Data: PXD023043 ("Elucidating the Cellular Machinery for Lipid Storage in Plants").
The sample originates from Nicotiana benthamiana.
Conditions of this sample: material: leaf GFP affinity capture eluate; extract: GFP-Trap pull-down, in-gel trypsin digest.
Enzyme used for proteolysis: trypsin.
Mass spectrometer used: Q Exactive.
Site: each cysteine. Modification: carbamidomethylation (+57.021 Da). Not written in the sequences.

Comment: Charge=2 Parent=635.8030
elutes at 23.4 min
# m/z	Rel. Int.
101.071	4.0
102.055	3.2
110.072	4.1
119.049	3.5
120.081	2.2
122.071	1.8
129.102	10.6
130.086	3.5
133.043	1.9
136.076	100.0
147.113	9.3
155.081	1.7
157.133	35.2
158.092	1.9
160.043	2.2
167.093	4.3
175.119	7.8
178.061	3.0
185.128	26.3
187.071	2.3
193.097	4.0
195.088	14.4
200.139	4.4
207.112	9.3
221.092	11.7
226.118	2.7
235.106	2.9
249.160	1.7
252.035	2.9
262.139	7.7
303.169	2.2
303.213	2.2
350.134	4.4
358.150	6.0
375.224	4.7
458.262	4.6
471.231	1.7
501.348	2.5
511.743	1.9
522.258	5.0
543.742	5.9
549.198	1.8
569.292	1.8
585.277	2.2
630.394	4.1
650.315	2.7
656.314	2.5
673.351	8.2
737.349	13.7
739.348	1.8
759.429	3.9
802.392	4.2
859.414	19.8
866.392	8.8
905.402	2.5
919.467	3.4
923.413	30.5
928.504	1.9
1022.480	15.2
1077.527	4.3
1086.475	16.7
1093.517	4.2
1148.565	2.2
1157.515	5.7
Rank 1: LAYGESQM[Oxidation]LDK (confidence 99%)
Mods: oxidation on M8; Molecular formula: C54H87N13O20S; Error: +0.3 ppm; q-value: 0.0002; Precursor neutral mass: 1269.591 Da; Stretches of unproven order: none
Peak labels:
- 101.071: Q immonium
- 102.055: E immonium
- 129.102: y1-18
- 130.086: y1-17
- 136.076: Y immonium
- 147.113: y1
- 157.133: a2
- 185.128: b2
- 187.071: int GE
- 193.097: int YG-28
- 207.112: int AY-28
- 221.092: int YG
- 235.106: int AY
- 262.139: y2
- 350.134: int YGE
- 375.224: y3
- 458.262: y4-64
- 511.743: y9-64^2
- 522.258: y4
- 543.742: y9^2
- 650.315: y5
- 673.351: y6-64
- 737.349: y6
- 802.392: y7-64
- 859.414: y8-64
- 866.392: y7
- 905.402: y8-18
- 923.413: y8
- 1022.480: y9-64
- 1086.475: y9
- 1093.517: y10-64
- 1157.515: y10